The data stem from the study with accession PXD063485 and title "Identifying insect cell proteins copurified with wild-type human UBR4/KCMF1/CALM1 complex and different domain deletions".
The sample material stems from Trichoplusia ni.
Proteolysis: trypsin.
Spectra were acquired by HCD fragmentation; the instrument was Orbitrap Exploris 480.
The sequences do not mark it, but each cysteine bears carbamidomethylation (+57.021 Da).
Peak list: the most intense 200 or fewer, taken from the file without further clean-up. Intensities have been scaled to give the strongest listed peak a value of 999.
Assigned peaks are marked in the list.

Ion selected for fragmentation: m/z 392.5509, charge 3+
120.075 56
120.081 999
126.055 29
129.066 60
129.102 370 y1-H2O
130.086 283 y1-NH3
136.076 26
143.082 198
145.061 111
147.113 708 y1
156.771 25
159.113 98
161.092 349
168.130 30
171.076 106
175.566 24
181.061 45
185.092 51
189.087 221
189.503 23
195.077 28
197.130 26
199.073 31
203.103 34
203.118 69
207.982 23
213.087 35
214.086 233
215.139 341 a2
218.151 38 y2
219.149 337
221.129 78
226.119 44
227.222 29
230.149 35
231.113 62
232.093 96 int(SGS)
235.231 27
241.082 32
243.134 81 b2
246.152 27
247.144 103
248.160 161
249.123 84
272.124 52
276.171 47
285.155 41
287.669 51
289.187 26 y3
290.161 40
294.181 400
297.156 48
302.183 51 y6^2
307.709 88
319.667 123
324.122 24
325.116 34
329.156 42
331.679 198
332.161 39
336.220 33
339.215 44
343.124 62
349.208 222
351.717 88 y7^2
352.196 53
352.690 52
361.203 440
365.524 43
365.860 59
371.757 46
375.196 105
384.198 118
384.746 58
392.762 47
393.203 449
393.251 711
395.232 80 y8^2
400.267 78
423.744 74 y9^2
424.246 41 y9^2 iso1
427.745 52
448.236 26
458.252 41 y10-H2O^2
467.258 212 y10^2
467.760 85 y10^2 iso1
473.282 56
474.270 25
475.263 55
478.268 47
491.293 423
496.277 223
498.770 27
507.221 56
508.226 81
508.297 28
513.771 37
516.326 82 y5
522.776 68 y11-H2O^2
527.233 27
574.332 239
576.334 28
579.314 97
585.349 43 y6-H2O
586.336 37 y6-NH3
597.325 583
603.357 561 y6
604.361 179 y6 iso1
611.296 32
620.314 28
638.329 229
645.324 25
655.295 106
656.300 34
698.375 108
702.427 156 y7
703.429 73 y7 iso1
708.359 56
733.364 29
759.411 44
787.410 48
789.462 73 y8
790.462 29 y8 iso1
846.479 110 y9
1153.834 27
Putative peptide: LESGSVSARAAK
Assignment confidence: confident
Runners-up: none close
Mods: none; Molecular formula: C48H86N16O18; Mass error: +0.2 ppm; Matched intensity: 27%; Bonds covered: 9 of 11; Protein match: Protein bicaudal D isoform X1 (LOC113503376, A0A7E5WK65); Location: 381-392